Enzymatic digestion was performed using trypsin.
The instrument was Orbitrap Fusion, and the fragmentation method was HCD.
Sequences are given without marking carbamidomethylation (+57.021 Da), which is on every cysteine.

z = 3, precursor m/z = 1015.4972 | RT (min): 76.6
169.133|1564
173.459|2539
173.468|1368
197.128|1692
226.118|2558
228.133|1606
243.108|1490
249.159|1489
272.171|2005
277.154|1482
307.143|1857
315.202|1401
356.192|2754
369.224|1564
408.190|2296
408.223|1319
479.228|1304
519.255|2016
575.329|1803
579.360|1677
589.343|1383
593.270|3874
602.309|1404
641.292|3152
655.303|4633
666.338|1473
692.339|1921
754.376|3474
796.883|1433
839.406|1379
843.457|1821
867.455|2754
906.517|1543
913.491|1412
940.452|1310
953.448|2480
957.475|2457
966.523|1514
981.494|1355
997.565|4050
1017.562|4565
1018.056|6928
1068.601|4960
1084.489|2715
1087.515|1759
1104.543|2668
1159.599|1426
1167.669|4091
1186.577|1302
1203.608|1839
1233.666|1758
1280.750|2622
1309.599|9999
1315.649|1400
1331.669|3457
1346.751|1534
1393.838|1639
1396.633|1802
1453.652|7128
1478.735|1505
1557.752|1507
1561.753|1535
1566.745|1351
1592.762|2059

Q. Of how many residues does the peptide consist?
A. 27 residues in total.

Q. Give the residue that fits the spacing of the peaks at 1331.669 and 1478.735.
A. A gap of 147.066 fits phenylalanine (F), residue mass 147.068.

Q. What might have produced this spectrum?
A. LYNQPNNLFVAGFIGSPQMNFVNATCK, 99%

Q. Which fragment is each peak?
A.
307.14  y2
408.19  y3
479.23  y4
593.27  y5
692.34  y6
839.41  y7
953.45  y8
1084.49  y9
1309.60  y11
655.30  y11²⁺
1396.63  y12
1453.65  y13
1566.75  y14
277.15  b2
519.26  b4
957.48  b8
1104.54  b9
1203.61  b10
1331.67  b12
1478.74  b13
940.45  b8-NH3
1087.52  b9-NH3
1186.58  b10-NH3
249.16  a2
226.12  int QP
228.13  int NL
243.11  int NQ

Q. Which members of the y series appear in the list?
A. y2, y3, y4, y5, y6, y7, y8, y9, y11, y12, y13 and y14.

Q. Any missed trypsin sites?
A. It has none.

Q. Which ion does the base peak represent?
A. The signal at m/z 1309.599 corresponds to y11, namely the last 11 residues (PQMNFVNATCK), charge 1+.

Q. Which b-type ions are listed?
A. b2, b4, b8, b9, b10, b12 and b13.